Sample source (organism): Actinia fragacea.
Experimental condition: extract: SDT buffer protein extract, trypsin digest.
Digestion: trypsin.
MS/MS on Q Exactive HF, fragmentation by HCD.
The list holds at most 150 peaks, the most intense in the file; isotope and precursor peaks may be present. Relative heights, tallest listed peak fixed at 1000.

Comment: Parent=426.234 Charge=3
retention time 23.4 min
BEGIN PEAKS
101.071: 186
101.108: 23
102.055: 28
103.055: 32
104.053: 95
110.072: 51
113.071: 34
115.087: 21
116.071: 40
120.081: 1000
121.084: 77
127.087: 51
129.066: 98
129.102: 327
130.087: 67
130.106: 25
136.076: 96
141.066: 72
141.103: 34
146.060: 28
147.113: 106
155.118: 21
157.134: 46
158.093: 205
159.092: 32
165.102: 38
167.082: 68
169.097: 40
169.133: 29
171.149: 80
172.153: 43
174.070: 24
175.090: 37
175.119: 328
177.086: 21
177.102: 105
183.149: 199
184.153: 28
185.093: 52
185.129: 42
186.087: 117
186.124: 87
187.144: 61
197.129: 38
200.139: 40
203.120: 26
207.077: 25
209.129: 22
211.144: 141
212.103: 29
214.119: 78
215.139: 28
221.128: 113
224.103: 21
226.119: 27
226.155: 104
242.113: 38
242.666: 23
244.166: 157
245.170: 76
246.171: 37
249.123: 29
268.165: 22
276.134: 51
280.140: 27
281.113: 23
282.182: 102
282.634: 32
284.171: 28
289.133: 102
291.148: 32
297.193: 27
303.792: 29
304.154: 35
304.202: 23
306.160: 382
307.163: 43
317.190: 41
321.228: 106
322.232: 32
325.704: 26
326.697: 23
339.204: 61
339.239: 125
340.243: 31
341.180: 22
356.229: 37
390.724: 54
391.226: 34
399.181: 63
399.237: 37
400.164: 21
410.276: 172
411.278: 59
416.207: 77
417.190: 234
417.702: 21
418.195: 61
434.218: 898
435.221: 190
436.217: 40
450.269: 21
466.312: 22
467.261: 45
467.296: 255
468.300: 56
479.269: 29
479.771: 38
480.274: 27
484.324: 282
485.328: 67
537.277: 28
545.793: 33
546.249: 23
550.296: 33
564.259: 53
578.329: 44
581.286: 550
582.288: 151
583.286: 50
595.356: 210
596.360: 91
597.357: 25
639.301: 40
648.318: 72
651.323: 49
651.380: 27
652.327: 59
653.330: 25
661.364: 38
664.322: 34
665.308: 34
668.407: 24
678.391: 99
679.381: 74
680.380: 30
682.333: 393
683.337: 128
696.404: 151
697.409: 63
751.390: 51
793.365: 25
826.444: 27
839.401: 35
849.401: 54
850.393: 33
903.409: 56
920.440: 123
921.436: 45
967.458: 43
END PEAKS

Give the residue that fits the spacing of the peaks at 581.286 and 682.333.
Observed difference: 101.047. Matching residue: threonine (T). Residue mass: 101.048.

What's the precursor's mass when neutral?
The m/z less the proton mass (1.00728), all multiplied by 3, is 1275.680 Da.

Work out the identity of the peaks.
101.07: imm Q, 101.11: a1, 104.05: imm M, 120.08: imm F, 121.08: imm F isotope, 129.07: internal AG, 157.13: internal LA-CO, 158.09: y1-NH3, 175.12: y1, 183.15: internal PL-CO, 184.15: internal PL-CO isotope, 185.13: internal LA, 186.09: internal GQ, 197.13: b4-NH3^2+, 209.13: b2-NH3, 211.14: internal PL, 221.13: internal TF-CO, 226.16: b2, 249.12: internal TF, 276.13: internal FQ, 282.18: internal PLA, 282.63: y4-NH3^2+, 289.13: y2-NH3, 291.15: y4^2+, 306.16: y2, 307.16: y2 isotope, 321.23: b3-H2O, 322.23: b3-H2O isotope, 339.20: internal PLAG, 339.24: b3, 340.24: b3 isotope, 410.28: b4, 411.28: b4 isotope, 416.21: y3-H2O, 417.19: y3-NH3, 418.20: y3-NH3 isotope, 434.22: y3, 435.22: y3 isotope, 450.27: b5-NH3, 467.26: internal PLAGQ, 467.30: b5, 468.30: b5 isotope, 564.26: y4-NH3, 578.33: b6-NH3, 581.29: y4, 582.29: y4 isotope, 595.36: b6, 596.36: b6 isotope, 664.32: y5-H2O, 665.31: y5-NH3, 668.41: a7, 678.39: b7-H2O, 679.38: b7-NH3, 680.38: b7-NH3 isotope, 682.33: y5, 683.34: y5 isotope, 696.40: b7, 697.41: b7 isotope, 793.37: y6-NH3, 826.44: b8-NH3, 849.40: y7-H2O, 850.39: y7-NH3, 920.44: y8-H2O, 921.44: y8-H2O isotope

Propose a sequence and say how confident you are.
KPLAGQTFQMR, high, 99%